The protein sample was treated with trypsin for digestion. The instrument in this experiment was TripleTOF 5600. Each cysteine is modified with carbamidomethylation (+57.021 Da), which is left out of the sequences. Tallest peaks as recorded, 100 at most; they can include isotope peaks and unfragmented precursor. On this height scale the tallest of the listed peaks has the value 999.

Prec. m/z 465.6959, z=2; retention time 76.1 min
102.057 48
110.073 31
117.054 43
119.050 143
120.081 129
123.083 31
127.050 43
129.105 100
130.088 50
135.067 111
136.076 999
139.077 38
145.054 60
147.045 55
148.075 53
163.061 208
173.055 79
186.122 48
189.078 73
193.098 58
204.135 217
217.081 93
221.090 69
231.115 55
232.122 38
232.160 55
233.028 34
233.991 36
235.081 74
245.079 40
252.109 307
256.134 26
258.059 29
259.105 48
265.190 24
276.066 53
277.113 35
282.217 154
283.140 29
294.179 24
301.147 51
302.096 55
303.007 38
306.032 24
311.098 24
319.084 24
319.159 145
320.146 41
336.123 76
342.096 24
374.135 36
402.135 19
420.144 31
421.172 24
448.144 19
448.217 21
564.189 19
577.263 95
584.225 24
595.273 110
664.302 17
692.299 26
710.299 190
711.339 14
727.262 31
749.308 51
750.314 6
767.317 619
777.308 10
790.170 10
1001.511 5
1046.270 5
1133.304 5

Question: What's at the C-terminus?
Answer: K (lysine).

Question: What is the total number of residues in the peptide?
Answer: Its length is 8 residues.

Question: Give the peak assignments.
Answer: y2 (204.135), y3 (319.159), y5 (595.273), y6 (710.299), y7 (767.317), b2 (221.090), b3 (336.123), b6 (727.262), y1-NH3 (130.088), y2-H2O (186.122), y3-H2O (301.147), y4-H2O (448.217), y5-H2O (577.263), y6-H2O (692.299), y7-H2O (749.308), a2 (193.098), GD internal (173.055), DE-CO internal (217.081), DE internal (245.079), GDE internal (302.096), immonium F (120.081), immonium Y (136.076), y7-H2O isotope (750.314)

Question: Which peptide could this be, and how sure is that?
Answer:
1. YGDEFDGK, 0.99

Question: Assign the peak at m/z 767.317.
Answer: At m/z 767.317: y7, corresponding to the last 7 residues (GDEFDGK), charge 1+.